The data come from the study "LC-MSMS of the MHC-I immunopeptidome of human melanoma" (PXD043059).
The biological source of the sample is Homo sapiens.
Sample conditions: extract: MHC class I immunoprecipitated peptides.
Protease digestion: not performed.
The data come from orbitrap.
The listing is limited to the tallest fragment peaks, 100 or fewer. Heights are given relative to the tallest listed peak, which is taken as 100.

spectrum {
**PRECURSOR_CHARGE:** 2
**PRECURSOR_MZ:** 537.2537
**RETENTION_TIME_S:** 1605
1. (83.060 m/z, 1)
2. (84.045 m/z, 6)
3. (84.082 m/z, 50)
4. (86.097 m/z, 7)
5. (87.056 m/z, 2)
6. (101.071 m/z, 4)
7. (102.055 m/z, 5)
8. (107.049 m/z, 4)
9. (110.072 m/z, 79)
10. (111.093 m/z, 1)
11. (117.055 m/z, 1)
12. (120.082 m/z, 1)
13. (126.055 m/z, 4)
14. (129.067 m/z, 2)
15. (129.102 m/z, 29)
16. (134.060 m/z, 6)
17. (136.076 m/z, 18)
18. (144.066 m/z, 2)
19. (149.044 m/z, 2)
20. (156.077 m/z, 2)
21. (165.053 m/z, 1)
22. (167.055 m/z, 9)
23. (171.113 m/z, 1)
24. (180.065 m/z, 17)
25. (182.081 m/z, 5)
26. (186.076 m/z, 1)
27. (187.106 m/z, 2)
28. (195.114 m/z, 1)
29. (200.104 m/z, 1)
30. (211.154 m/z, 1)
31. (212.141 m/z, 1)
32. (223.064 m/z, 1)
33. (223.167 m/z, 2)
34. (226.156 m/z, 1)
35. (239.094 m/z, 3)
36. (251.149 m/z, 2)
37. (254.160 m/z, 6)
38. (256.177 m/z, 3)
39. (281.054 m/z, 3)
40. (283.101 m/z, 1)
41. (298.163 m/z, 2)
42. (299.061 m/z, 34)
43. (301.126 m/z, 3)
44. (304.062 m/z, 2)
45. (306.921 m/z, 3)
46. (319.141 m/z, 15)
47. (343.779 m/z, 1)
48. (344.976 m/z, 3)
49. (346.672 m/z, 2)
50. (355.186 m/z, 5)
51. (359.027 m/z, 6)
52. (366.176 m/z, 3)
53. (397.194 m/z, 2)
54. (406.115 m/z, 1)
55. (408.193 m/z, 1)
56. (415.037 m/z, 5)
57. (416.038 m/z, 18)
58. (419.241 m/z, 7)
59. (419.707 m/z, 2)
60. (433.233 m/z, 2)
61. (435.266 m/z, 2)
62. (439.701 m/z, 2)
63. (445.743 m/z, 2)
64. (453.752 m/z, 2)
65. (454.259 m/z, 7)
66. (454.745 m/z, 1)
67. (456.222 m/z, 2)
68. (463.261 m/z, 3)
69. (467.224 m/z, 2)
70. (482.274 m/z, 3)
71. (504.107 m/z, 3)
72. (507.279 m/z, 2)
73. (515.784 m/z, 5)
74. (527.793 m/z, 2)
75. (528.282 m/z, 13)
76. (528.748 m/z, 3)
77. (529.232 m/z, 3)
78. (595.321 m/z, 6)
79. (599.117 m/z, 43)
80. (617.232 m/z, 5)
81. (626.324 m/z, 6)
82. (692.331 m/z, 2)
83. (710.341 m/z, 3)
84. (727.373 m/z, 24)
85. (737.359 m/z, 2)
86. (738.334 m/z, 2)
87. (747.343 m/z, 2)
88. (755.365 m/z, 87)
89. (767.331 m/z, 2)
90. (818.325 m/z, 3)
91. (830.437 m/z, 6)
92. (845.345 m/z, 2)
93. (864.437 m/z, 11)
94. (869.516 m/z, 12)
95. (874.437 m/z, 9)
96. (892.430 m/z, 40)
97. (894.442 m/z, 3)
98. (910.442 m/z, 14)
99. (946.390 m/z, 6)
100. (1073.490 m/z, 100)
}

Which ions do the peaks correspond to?
182.081  y1
319.141  y2
818.325  y7
256.177  b2
482.274  b4
626.324  b6
755.365  b7
892.430  b8
737.359  b7-H2O
738.334  b7-NH3
727.373  a7
864.437  a8
528.748  parent-NH3++
84.045  imm E-H2O
102.055  imm E
110.072  imm H
136.076  imm Y

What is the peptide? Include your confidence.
{"RVPESGEHY": "strong, 95%"}